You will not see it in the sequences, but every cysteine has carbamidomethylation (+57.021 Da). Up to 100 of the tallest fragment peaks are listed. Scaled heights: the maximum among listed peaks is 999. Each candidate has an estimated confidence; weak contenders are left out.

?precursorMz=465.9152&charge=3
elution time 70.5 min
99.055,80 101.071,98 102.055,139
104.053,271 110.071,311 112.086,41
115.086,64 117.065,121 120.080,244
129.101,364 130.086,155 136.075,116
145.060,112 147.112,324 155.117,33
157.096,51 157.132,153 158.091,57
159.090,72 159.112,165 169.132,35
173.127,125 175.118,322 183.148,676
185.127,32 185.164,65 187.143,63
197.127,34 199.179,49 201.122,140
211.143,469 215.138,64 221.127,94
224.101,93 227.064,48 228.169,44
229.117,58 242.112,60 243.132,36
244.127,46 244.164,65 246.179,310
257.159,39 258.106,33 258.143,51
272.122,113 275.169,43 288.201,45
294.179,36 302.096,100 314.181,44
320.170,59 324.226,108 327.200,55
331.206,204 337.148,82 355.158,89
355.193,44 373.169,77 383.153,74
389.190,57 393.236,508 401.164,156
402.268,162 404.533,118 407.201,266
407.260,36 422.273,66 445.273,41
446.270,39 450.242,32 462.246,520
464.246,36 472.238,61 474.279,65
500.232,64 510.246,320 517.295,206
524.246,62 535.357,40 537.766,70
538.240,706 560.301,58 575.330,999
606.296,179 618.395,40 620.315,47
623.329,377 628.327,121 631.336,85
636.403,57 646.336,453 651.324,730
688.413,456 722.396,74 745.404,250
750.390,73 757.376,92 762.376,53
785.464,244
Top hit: RYSMLVEDGVVK (prob. 0.99)
Modifications: none
Calculated monoisotopic mass: 1394.7228 Da
Bonds covered: 11 of 11
Source protein: Peroxiredoxin-5 (PRDX5, G0T336)
Location: 156-167
Measured neutral mass: 1394.724 Da
Order not fixed by the main ion series: none
Fragment matches: b5+ (651.324), b4+ (538.240), y6+ (646.336), a5+ (623.329), y1-H2O+ (129.101), y1+ (147.112), a4+ (510.246), y2+ (246.179), immonium M (104.053), b3+ (407.201), y7+ (745.404), y5+ (517.295), y4+ (402.268), int. VEDG (401.164), y1-NH3+ (130.086), immonium E (102.055), y3++ (173.127), y6-H2O+ (628.327), immonium Y (136.075), int. DGV (272.122), int. EDG (302.096), a6+ (722.396), b6+ (750.390), b2+ (320.170), b3-H2O+ (389.190), y11++ (620.315), y2-H2O+ (228.169), immonium R-NH3 (112.086)
Probable co-eluting peptide: GSPLLMGVR (2+), giving b2+ (145.060), y1+ (175.118), b3+ (242.112), y3+ (331.206), b4+ (355.193), y4+ (462.246), y5+ (575.330), y6+ (688.413), y7+ (785.464)

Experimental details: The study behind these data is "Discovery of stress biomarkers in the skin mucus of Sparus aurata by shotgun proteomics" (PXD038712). The sample originates from Sparus aurata. The sample: material: skin mucus; treatment: hypoxia. Proteins were proteolysed with trypsin. The data come from Q Exactive.